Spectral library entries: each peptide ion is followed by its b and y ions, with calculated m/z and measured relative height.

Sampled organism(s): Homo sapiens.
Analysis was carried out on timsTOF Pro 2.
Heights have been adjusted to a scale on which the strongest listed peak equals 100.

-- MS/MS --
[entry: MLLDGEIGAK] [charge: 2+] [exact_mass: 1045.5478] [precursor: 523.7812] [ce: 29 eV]
m/z,INTENSITY,label
275.171,100,y3
388.255,58,y4
574.320,76,y6
659.307,46,b6
689.346,38,y7
802.430,59,y8
915.515,12,y9

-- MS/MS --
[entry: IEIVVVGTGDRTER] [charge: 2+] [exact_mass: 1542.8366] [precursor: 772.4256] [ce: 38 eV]
m/z,INTENSITY,label
243.134,100,b2
304.162,45,y2
356.218,66,b3
405.209,62,y3
455.286,77,b4
554.355,96,b5
561.310,28,y4
653.423,73,b6
676.337,14,y5
733.359,14,y6
891.428,66,y8
990.496,34,y9
1089.565,43,y10
1188.633,31,y11
1369.732,66,b13
1430.760,16,y13

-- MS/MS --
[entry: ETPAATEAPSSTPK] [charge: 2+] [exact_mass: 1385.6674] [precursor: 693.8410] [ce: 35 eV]
m/z,INTENSITY,label
244.166,94,y2
345.213,28,y3
399.187,53,b4
432.245,44,y4
470.225,100,b5
519.277,27,y5
571.272,12,b6
616.330,94,y6
687.367,49,y7
700.315,24,b7
771.352,13,b8
816.410,100,y8
917.457,48,y9
988.495,49,y10
1059.532,15,y11
1156.584,24,y12

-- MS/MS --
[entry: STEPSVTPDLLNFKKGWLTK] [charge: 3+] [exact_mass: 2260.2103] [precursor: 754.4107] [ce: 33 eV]
m/z,INTENSITY,label
318.130,25,b3
361.245,8,y3
502.214,25,b5
561.327,18,y9++
601.283,41,b6
604.345,33,y5
617.869,17,y10++
674.411,40,y11++
732.440,34,y6
780.451,36,y13++
830.975,30,y14++
860.535,37,y7
880.509,7,y15++
924.025,41,y16++
972.551,100,y17++
1007.604,7,y8
1037.073,40,y18++
1121.647,31,y9
1347.815,47,y11
1559.894,39,y13

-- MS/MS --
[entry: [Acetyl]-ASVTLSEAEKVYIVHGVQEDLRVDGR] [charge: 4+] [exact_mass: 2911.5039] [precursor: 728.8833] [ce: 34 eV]
m/z,INTENSITY,label
232.140,71,y2
300.155,52,b3
358.214,71,y6++
401.203,89,b4
446.236,43,y4
480.249,100,y8++
544.278,40,y9++
622.323,83,y11++
690.853,21,y12++
796.929,90,y14++
801.399,46,b8
830.448,62,y7
959.490,71,y8
1200.119,36,y21++
1320.668,36,b12
1592.850,17,y14

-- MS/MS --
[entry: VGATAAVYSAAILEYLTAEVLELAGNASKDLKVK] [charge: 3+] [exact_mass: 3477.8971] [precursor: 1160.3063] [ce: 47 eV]
m/z,INTENSITY,label
329.182,38,b4
471.256,82,b6
570.325,69,b7
893.009,69,y17++
962.494,16,b11
1081.607,18,y20++
1259.212,100,y23++
1294.731,98,y24++
1330.250,71,y25++
1373.766,34,y26++
1455.297,16,y27++
1504.831,41,y28++
1540.350,18,y29++

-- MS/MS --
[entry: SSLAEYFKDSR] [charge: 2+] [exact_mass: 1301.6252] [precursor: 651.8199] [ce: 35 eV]
m/z,INTENSITY,label
262.151,25,y2
288.155,17,b3
359.193,48,b4
377.178,49,y3
488.235,41,b5
505.273,20,y4
651.298,29,b6
652.341,34,y5
798.367,20,b7
815.405,100,y6
944.447,30,y7
1015.484,37,y8
1041.489,18,b9
1128.568,9,y9